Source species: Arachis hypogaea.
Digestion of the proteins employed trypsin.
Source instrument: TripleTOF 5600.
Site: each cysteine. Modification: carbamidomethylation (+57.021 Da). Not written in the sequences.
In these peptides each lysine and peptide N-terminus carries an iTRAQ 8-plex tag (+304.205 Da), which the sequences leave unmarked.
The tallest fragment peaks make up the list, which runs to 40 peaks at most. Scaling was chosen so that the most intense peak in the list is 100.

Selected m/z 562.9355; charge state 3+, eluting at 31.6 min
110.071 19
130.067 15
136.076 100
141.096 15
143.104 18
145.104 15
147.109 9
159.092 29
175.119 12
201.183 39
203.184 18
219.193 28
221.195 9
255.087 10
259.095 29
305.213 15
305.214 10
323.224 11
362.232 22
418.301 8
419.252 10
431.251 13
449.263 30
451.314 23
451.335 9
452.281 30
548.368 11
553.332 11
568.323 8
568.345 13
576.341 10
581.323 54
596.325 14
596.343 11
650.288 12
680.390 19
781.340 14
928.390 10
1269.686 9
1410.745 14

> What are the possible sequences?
{"GSFYFMEMNTR": 0.99}

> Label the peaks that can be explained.
imm(Y) at 136.076, y1 at 175.119, cleaved tag at 305.213, b1 at 362.232, b2-H2O at 431.251, b2 at 449.263, a3 at 568.345, b3 at 596.343, y5 at 650.288, y6 at 781.340, y7 at 928.390

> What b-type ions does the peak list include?
b1, b2 and b3.

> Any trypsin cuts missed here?
Zero.

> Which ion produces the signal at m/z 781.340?
The signal at m/z 781.340 is annotated y6: the last 6 residues (MEMNTR), charge 1+.

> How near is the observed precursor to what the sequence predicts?
Error -0.1 ppm vs. calculated m/z 562.9356.